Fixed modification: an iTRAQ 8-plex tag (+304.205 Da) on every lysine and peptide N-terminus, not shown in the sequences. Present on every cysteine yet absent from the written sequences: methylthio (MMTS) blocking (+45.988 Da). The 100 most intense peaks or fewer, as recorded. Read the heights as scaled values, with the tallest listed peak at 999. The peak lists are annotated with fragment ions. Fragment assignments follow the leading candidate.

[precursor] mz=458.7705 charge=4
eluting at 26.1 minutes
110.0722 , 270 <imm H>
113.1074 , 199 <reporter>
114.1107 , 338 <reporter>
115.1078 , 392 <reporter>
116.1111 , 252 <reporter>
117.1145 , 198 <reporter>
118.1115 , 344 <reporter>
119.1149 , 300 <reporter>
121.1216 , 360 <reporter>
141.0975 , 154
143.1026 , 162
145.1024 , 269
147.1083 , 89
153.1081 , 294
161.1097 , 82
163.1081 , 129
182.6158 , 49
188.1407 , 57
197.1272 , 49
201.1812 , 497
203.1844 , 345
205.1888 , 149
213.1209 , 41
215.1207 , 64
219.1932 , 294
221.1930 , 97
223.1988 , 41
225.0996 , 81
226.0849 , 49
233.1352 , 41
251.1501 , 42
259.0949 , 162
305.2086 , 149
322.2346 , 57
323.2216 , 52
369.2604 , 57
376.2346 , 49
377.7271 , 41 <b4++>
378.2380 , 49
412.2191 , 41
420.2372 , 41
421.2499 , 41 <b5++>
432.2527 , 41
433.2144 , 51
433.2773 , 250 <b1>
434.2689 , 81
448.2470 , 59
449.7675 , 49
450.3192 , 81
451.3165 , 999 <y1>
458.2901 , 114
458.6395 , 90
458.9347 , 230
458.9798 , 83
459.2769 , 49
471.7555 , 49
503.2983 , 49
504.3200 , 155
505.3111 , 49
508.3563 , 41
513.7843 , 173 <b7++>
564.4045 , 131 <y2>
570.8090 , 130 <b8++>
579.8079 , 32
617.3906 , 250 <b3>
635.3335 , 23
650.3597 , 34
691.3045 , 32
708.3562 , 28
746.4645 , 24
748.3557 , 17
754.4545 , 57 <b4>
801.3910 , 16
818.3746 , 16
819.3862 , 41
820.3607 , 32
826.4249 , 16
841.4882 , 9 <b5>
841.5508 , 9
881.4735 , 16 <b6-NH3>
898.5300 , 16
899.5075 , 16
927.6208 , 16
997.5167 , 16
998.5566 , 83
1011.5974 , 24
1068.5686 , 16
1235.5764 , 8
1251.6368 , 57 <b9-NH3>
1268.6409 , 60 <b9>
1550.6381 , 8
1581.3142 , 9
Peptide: QALHSGQNQLK, probability 0.99
Mods: only the fixed ones; Calculated monoisotopic mass: 1831.0526 Da; Precursor mass error: +0.2 ppm; Explained intensity: 47%; Bond coverage: 8 of 10; Neutral mass: 1831.053 Da

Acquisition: Sample origin: Homo sapiens. Sample conditions: strain: Calu-3; material: cells. Digest: trypsin. Recorded on TripleTOF 5600.